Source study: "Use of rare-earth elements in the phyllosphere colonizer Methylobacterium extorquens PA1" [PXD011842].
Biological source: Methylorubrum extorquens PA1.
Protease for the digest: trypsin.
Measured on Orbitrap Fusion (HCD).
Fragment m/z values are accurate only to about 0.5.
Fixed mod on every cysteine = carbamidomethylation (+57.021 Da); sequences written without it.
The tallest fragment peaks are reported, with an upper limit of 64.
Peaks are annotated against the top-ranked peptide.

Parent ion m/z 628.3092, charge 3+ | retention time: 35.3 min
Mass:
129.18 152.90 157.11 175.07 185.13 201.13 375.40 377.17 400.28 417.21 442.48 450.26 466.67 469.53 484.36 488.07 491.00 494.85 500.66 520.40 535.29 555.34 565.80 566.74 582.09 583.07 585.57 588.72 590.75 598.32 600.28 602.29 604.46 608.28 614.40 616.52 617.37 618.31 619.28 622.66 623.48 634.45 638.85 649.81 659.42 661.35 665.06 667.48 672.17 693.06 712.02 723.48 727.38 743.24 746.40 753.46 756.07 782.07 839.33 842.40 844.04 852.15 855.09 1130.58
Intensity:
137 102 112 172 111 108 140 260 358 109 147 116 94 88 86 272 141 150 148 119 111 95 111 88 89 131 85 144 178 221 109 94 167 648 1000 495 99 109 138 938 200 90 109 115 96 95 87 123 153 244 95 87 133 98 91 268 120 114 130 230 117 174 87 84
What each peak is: 175.07 = y(1) +R; 417.21 = y(3) +LE; 488.07 = y(4) +A; 616.52 = y(5) +Q; 753.46 = y(6) +H; 484.36 = y(8)(2+) +TI; 852.15 = y(14)(2+); 1130.58 = b(9); 565.80 = b(9)(2+); 634.45 = b(10)(2+) +H; 855.09 = b(14)(2+); 157.11 = y(1)-18; 400.28 = y(3)-17; 598.32 = y(5)-18; 622.66 = precursor-18(3+); 617.37 = y(5) iso1
Suggested sequence: (carb)-HTGREYETIHQALER
Certainty: 0.75
Not ruled out: something else - 0.25
Precursor neutral mass: 1881.906 Da